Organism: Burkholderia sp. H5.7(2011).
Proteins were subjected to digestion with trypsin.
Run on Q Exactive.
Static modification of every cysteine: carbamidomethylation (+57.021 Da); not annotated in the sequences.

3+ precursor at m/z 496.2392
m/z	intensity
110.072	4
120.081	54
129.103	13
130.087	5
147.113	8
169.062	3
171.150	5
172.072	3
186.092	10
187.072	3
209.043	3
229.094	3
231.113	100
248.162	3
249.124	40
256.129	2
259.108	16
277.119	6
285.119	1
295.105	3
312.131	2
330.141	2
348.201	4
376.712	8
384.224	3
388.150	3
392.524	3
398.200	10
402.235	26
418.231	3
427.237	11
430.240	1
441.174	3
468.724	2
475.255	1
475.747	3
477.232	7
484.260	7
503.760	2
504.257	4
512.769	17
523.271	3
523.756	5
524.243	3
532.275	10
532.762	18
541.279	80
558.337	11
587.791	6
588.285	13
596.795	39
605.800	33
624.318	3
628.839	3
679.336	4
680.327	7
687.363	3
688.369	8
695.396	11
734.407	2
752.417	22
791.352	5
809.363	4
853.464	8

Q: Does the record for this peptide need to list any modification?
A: No modification to report.

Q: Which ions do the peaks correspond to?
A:
imm H 110.072
imm F 120.081
y1-18 129.103
y1-17 130.087
y1 147.113
internal EG-18 169.062
internal GN 172.072
internal EG 187.072
internal GGN 229.094
y2 248.162
a2 249.124
internal PGT 256.129
b2-18 259.108
b2 277.119
internal GGNT 330.141
y6^2 348.201
y7^2 376.712
y4-18 384.224
b3-18 388.150
y4 402.235
y8-18^2 418.231
y8^2 427.237
y9-18^2 475.255
y9-17^2 475.747
y9^2 484.260
y10-18^2 503.760
y10-17^2 504.257
y10^2 512.769
y11-18^2 532.275
y11-17^2 532.762
y11^2 541.279
y5 558.337
y12-18^2 596.795
y12^2 605.800
y13^2 679.336
y6 695.396
y7-18 734.407
y7 752.417
y8 853.464

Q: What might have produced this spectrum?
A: EFEGGNTGHRPGTK
Conf.: 99%